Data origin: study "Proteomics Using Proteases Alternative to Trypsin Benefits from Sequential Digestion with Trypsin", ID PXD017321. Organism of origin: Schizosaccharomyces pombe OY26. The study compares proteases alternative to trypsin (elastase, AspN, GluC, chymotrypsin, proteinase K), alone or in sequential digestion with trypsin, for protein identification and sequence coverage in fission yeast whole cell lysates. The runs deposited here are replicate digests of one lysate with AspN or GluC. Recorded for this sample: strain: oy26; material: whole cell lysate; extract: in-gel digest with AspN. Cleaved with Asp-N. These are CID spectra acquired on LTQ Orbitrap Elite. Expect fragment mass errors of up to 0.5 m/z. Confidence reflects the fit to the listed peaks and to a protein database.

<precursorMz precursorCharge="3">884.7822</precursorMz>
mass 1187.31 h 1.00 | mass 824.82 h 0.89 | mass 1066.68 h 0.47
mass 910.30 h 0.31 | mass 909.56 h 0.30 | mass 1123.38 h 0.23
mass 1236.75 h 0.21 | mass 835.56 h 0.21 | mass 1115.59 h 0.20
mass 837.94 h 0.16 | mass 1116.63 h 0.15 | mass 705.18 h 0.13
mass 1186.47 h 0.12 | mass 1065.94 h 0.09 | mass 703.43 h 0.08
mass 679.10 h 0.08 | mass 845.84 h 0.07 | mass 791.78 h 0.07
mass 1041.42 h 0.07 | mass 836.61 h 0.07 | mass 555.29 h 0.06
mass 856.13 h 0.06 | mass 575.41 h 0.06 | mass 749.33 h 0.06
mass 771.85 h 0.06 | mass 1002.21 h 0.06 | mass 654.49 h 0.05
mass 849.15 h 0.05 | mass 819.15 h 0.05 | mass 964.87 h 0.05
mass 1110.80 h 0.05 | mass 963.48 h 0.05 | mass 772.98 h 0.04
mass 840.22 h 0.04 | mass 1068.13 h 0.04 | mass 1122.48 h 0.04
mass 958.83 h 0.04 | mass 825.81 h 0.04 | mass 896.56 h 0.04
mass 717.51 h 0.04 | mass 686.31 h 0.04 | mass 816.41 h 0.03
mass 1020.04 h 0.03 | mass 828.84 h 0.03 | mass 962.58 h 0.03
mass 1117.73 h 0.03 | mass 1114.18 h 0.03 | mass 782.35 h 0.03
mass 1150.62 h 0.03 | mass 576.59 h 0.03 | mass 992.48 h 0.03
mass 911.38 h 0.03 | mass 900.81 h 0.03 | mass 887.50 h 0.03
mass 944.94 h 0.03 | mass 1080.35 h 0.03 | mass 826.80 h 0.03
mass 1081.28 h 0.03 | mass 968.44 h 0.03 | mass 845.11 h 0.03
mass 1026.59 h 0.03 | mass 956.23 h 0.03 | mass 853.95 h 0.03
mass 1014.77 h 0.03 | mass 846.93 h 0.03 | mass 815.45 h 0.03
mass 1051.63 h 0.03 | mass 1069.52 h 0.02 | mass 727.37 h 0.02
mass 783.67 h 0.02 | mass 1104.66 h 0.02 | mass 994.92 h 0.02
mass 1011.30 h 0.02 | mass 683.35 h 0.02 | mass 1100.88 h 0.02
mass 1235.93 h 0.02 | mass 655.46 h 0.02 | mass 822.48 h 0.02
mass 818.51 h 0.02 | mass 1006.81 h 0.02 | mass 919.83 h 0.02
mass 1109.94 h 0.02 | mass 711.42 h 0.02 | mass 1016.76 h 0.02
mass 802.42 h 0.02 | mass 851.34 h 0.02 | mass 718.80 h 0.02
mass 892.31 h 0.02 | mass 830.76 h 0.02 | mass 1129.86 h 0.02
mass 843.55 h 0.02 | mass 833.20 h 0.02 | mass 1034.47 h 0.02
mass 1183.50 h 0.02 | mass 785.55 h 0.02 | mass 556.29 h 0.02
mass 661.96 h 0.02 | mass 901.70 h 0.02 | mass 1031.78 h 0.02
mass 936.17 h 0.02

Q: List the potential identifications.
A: DSIESANREIKLWFQPSEIQVY 99%

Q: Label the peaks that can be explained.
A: b21 3+ (824.82) | b15 2+ (909.56) | y7 (835.56) | b10 (1115.59) | b10 isotope (1116.63) | b20 2+ (1186.47) | b18 2+ (1065.94) | y7 isotope (836.61) | y8 (963.48)

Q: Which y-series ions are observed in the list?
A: y7 and y8.